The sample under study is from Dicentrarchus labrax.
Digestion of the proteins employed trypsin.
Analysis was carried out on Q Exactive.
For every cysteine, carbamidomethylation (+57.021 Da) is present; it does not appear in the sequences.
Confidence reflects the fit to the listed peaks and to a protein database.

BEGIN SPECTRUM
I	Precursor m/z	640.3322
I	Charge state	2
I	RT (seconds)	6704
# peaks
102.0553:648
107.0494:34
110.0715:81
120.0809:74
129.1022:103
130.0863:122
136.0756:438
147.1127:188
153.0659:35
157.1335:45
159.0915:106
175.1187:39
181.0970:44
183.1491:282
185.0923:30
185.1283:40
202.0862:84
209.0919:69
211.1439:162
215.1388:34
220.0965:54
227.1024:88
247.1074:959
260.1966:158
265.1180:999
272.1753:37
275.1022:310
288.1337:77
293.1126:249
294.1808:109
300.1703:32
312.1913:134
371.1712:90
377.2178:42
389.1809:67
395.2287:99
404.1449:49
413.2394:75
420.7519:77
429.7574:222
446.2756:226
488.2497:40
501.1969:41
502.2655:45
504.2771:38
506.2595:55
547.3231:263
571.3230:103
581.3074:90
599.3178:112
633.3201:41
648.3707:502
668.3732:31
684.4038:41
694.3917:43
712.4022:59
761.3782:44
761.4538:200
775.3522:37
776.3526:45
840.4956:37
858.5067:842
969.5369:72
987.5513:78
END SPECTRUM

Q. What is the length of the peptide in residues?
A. The peptide has 10 residues.

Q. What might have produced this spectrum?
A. EYEPLTTWLK (very high)

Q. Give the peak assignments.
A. y1+ at 147.1127, y2+ at 260.1966, y3+ at 446.2756, y4+ at 547.3231, y5+ at 648.3707, y6+ at 761.4538, y7+ at 858.5067, y7++ at 429.7574, y8+ at 987.5513, b2+ at 293.1126, y1-H2O+ at 129.1022, y1-NH3+ at 130.0863, y7-H2O+ at 840.4956, y7-H2O++ at 420.7519, y8-H2O+ at 969.5369, b2-H2O+ at 275.1022, b3-H2O+ at 404.1449, b4-H2O+ at 501.1969, a1+ at 102.0553, a2+ at 265.1180, int. PL-CO at 183.1491, int. EP-H2O at 209.0919, int. PL at 211.1439, int. LT at 215.1388, int. EP at 227.1024, int. WL-CO at 272.1753, int. TW at 288.1337, int. PLT-H2O at 294.1808, int. WL at 300.1703, int. PLT at 312.1913, int. TTW-H2O at 371.1712, int. TTW at 389.1809, int. PLTT at 413.2394, int. LTTW at 502.2655, int. PLTTW at 599.3178, int. PLTTWL at 712.4022, immonium Y at 136.0756, immonium W at 159.0915

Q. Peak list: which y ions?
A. y1, y2, y3, y4, y5, y6, y7 and y8.

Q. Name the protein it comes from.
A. Endoplasmin (A0A8C4HS86), residues 617 to 626; the same sequence is also encoded elsewhere (other genes: 10).